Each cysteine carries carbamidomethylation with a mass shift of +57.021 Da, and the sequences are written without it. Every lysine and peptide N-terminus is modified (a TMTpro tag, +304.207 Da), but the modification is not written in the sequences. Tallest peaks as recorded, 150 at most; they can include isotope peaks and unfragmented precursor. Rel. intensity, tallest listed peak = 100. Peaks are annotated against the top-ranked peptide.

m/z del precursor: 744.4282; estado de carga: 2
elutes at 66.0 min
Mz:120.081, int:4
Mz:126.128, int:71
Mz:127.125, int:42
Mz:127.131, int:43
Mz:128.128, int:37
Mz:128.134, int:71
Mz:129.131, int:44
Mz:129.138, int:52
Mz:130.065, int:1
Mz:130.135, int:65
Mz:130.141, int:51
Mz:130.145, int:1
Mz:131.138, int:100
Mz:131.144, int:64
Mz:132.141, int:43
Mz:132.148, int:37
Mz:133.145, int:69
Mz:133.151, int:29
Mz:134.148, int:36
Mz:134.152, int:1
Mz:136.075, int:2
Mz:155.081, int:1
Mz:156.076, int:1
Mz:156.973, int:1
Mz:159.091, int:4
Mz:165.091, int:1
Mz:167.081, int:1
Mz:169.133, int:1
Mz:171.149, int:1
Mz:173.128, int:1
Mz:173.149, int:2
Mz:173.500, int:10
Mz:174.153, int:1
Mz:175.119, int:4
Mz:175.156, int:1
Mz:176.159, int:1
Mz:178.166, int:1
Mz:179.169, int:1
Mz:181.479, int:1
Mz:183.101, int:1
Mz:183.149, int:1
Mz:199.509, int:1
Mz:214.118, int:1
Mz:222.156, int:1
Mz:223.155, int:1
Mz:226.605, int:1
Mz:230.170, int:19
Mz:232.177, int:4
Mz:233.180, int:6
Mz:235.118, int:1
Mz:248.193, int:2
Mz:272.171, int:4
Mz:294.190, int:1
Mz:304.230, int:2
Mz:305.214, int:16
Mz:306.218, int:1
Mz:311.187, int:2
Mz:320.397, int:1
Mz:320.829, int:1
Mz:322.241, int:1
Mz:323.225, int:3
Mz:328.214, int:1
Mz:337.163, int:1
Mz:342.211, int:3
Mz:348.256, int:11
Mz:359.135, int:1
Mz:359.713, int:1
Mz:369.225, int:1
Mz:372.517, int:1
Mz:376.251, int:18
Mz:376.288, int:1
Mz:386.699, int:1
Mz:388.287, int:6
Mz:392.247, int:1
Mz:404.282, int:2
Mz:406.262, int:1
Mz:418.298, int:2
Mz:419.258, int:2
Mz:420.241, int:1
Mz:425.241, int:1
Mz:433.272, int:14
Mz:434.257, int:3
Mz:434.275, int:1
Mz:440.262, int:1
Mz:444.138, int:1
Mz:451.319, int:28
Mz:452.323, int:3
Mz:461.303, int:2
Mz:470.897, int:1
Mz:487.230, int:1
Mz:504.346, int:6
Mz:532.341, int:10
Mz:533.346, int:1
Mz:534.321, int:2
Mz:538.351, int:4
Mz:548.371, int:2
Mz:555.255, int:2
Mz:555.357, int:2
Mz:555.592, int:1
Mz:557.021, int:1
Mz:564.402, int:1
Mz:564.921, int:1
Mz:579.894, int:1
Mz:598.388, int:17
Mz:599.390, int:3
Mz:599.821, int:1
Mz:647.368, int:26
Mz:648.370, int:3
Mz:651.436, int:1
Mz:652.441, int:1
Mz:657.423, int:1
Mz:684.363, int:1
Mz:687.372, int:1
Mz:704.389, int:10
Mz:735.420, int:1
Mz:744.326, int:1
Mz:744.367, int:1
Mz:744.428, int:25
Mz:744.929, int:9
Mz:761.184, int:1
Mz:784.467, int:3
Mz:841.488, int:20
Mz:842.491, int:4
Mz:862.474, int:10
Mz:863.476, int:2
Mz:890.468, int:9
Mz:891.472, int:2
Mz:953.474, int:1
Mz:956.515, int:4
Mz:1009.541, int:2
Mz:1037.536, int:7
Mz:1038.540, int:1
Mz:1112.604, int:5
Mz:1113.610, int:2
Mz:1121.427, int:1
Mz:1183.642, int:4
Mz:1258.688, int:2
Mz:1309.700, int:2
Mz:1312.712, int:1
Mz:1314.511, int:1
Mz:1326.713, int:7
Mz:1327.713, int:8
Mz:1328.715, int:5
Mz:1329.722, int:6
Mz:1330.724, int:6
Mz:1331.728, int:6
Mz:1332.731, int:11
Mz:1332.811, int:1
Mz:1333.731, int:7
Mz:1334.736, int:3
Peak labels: [(120.081, "imm. F"), (126.128, "reporter"), (127.125, "reporter"), (127.131, "reporter"), (128.128, "reporter"), (128.134, "reporter"), (129.131, "reporter"), (129.138, "reporter"), (130.135, "reporter"), (130.141, "reporter"), (130.145, "reporter"), (131.138, "reporter"), (131.144, "reporter"), (132.141, "reporter"), (132.148, "reporter"), (133.145, "reporter"), (133.151, "reporter"), (134.148, "reporter"), (134.152, "reporter"), (159.091, "imm. W"), (305.214, "cleaved tag"), (306.218, "cleaved tag 13C"), (348.256, "a1"), (359.135, "internal DGW"), (376.251, "b1"), (433.272, "b2"), (434.275, "b2 13C"), (451.319, "y1"), (452.323, "y1 13C"), (504.346, "a3"), (532.341, "b3"), (533.346, "b3 13C"), (598.388, "y2"), (599.390, "y2 13C"), (647.368, "b4"), (648.370, "b4 13C"), (704.389, "b5"), (735.420, "p-H2O²⁺"), (744.428, "p²⁺"), (744.929, "p²⁺ 13C"), (784.467, "y3"), (841.488, "y4"), (842.491, "y4 13C"), (862.474, "a6"), (863.476, "a6 13C"), (890.468, "b6"), (891.472, "b6 13C"), (956.515, "y5"), (1009.541, "a7"), (1037.536, "b7"), (1038.540, "b7 13C"), (1112.604, "y7"), (1113.610, "y7 13C")]
Proposed peptides:
1. AGVDGWFK (99%)
Modified residues: only the fixed ones
Chemical formula: C58[13C]14H108N12[15N]4O17
Precursor mass error: -0.7 ppm
Share of listed intensity explained: 84%
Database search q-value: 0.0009
Observed mass: 1486.842 Da
Residues whose order the peaks leave open: none

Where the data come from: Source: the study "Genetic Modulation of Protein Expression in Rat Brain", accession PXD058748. The material is from Rattus norvegicus. The sample: material: whole brain. Enzymatic digestion was performed using trypsin. Measured on Orbitrap Fusion (HCD).